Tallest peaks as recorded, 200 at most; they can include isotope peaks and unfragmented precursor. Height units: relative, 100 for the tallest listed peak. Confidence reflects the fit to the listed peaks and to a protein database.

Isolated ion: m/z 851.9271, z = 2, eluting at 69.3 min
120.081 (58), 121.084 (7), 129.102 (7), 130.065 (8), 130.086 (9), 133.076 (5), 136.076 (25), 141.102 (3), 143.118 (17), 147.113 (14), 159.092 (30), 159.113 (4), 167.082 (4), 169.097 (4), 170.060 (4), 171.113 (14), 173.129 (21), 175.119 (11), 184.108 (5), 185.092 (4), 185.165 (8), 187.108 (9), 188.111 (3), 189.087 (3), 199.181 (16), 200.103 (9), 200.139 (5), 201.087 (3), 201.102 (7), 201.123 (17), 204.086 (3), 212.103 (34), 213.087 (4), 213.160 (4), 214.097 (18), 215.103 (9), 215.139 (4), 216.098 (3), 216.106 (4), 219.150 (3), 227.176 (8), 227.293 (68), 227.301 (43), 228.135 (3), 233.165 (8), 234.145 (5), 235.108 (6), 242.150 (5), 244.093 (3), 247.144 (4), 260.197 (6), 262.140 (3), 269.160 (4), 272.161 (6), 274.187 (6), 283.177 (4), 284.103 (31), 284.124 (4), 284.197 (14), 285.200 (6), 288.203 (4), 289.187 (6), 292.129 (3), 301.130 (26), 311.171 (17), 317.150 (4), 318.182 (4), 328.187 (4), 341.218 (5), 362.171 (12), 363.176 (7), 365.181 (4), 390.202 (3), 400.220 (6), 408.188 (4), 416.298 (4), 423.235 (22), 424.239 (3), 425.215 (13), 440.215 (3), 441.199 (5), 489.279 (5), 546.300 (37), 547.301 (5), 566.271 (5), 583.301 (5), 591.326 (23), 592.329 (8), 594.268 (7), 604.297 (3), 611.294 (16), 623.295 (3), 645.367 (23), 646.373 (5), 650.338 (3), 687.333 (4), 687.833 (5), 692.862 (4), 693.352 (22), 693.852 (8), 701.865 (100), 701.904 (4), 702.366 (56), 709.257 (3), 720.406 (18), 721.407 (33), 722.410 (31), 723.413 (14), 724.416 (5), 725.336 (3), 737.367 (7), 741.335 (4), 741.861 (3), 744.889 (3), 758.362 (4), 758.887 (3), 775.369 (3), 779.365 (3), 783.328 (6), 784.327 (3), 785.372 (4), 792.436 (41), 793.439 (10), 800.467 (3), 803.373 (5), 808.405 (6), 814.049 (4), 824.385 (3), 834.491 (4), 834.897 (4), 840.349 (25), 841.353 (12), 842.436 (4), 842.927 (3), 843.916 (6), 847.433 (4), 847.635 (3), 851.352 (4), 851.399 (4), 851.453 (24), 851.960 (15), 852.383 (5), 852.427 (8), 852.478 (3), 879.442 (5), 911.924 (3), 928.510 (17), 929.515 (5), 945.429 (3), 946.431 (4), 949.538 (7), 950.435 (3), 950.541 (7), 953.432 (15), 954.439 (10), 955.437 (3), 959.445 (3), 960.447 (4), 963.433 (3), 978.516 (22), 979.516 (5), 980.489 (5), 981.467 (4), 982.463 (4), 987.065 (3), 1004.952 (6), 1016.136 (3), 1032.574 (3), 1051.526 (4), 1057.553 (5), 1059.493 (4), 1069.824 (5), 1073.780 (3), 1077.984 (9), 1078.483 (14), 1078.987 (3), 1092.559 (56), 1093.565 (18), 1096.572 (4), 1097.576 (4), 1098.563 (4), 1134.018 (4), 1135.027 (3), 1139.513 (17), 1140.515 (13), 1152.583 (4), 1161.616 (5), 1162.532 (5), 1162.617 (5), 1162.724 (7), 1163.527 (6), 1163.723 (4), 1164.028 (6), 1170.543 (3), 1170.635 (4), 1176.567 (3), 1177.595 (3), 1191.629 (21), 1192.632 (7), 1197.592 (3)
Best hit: WNPNVNWFVGGGSIR 99%
Modifications: none
Monoisotopic mass: 1701.8376 Da
Precursor error: +1.2 ppm
Intensity explained: 35%
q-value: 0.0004
Source protein: MAM domain-containing protein 2 (MAMDC2, Q7Z304)
Organism: Homo sapiens
Precursor neutral mass: 1701.840 Da
Order not shown by the fragments: P3-N4, G11-S13
Interpreted peaks:
mz,ion
120.08,imm(F)
121.08,imm(F) 13C
159.09,imm(W)
175.12,y1
284.10,b2-NH3
288.20,y2
301.13,b2
311.17,internal-PNV
425.22,internal-NPNV
489.28,y5
546.30,y6
547.30,y6 13C
583.30,a5
594.27,b5-NH3
611.29,b5
645.37,y7
646.37,y7 13C
692.86,y13-H2O^2+
693.35,y13-NH3^2+
693.85,y13-NH3^2+ 13C
701.87,y13^2+
702.37,y13^2+ 13C
725.34,b6
758.36,internal-PNVNWF
758.89,y14^2+
792.44,y8
793.44,y8 13C
842.93,prec-H2O^2+
978.52,y9
979.52,y9 13C
1092.56,y10
1093.57,y10 13C
1191.63,y11
1192.63,y11 13C

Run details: In terms of species, the sample is from Homo sapiens. Carotid endarterectomy specimens from symptomatic and asymptomatic patients were dissected into the maximally diseased plaque zone and adjacent marginal zones. Extracellular vesicles were isolated from each region and profiled by label-free proteomics alongside a subset of intact tissues. The aim is to see how the plaque vesicle proteome differs by symptom status and tissue region. Digestion: trypsin. Tandem mass spectra were obtained on Orbitrap Exploris 480 by means of HCD fragmentation.